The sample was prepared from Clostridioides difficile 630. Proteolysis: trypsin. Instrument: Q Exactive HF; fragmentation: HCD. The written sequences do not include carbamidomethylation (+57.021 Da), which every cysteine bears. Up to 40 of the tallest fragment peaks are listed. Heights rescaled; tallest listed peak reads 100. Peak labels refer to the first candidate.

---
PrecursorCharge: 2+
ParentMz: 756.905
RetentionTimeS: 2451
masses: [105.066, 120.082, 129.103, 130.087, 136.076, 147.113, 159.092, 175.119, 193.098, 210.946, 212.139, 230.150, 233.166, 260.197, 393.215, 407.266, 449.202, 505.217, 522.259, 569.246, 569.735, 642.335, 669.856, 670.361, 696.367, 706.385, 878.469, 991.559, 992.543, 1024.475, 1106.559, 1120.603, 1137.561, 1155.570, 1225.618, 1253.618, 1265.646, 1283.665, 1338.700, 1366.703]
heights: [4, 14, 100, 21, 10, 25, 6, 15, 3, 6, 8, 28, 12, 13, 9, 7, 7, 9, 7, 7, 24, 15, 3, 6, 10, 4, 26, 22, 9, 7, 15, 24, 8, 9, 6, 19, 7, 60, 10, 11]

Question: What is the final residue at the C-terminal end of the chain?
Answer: Lysine (K)

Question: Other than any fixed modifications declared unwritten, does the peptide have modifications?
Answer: No reportable modification.

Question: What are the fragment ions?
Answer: y1 (147.113), y2 (260.197), y3 (407.266), y7 (878.469), y8 (991.559), y9 (1120.603), y10 (1283.665), y10++ (642.335), y11++ (706.385), b2 (230.150), b3 (393.215), b4 (522.259), b9 (1106.559), b10 (1253.618), b11 (1366.703), y1-H2O (129.103), y1-NH3 (130.087), y10-H2O (1265.646), b2-H2O (212.139), a10 (1225.618), a11 (1338.700), Imm-F (120.082), Imm-Y (136.076)

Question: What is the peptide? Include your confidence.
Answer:
#1 TKYEIGREEFLK, probability 99%

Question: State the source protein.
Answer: Valine--tRNA ligase (valS, Q180A1), residues 106 to 117.

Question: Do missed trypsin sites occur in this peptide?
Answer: 2, namely after K2 and R7.

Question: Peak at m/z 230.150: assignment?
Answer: The peak at m/z 230.150 is b2: the first 2 residues (TK), charge 1+.

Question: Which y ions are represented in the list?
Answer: y1, y2, y3, y7, y8, y9, y10 and y11.